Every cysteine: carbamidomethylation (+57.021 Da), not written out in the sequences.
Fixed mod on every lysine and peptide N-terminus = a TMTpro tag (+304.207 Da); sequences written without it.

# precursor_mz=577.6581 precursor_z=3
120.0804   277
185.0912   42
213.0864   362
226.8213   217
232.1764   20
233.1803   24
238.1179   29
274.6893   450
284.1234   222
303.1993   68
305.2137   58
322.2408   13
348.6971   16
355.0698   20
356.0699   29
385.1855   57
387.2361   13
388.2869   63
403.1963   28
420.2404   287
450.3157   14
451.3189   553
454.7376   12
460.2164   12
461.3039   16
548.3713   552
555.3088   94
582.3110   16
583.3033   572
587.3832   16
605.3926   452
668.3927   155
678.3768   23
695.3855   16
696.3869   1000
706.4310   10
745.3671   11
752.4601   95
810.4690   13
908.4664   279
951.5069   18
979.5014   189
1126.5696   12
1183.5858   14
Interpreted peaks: 451.32 (y1), 548.37 (y2), 274.69 (y2(2+)), 605.39 (y3), 303.20 (y3(2+)), 752.46 (y4), 420.24 (b1), 583.30 (b2), 696.39 (b3), 908.47 (b5), 979.50 (b6), 1126.57 (b7), 1183.59 (b8), 587.38 (y3-H2O), 678.38 (b3-H2O), 555.31 (a2), 668.39 (a3), 951.51 (a6), 185.09 (int(PD-CO)), 213.09 (int(PD)), 284.12 (int(PDA)), 120.08 (imm. F), 305.21 (whole tag)
Putative peptide: DYLPDAFGPK - very high
Mass error: -0.7 ppm
Matched intensity: 90%
Backbone bonds with an ion: 8 of 9
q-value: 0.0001
Precursor neutral mass: 1729.952 Da

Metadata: Protease for the digest: trypsin. Mass spectrometer used: Orbitrap Fusion Lumos.